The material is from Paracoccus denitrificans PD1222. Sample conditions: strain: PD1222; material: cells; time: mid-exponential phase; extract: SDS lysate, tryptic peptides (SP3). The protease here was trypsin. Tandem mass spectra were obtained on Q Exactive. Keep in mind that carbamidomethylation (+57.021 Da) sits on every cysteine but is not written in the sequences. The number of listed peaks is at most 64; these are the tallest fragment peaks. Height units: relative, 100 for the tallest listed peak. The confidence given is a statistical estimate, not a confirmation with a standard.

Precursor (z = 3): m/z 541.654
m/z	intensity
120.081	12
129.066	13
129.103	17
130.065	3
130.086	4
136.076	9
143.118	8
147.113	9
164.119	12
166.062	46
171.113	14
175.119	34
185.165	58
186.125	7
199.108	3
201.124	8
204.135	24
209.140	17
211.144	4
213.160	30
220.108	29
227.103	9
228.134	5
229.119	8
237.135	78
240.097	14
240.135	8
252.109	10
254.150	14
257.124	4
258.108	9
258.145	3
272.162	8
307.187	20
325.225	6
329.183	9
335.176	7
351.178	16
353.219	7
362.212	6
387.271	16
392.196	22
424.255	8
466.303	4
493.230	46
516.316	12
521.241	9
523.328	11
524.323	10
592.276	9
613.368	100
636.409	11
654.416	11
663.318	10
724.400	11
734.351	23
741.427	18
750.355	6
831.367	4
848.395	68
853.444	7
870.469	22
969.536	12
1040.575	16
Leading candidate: VILGTVAVEQPELVR, probability 0.99
Modifications: none
Formula: C73H127N19O22
Matched intensity: 40%
Cleavages seen: 9 of 14
Species: Paracoccus denitrificans
Measured neutral mass: 1621.940 Da
Residues whose order the peaks leave open: V1-I2, L3-V6, L13-V14
Peak annotations:
* 613.368 = y5
* 185.165 = a2
* 175.119 = y1
* 213.160 = b2
* 870.469 = y7
* 307.187 = y5++
* 741.427 = y6
* 387.271 = y3
* 1040.575 = y9
* 254.150 = int LGT-H2O
* 969.536 = y8
* 516.316 = y4
* 654.416 = b7
* 724.400 = y6-NH3
* 636.409 = b7-H2O
* 329.183 = int GTVA
* 272.162 = int LGT
* 240.135 = int GTV-H2O
* 853.444 = y7-NH3
* 362.212 = y6-H2O++
* 466.303 = b5-H2O
* 258.145 = int GTV